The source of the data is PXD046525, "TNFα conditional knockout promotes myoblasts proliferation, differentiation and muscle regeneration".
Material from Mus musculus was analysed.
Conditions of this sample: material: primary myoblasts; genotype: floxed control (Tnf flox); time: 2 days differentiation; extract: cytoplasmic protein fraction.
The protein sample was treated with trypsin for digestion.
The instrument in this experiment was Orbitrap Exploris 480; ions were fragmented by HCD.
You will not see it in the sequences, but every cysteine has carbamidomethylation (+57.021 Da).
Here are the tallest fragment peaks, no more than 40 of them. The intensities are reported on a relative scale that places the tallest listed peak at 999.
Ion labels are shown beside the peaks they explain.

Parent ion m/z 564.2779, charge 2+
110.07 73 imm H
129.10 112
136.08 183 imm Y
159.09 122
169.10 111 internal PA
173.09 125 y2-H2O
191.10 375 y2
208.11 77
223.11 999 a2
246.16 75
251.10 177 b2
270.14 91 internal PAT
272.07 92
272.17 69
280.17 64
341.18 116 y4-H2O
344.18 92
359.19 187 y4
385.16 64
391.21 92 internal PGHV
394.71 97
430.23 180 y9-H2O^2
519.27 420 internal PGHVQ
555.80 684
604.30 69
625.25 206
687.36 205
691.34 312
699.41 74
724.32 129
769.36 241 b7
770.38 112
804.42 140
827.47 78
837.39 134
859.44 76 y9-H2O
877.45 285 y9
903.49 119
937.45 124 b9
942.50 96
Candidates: {"SYPGHVQPATA": "50%"}
Neutral mass: 1126.541 Da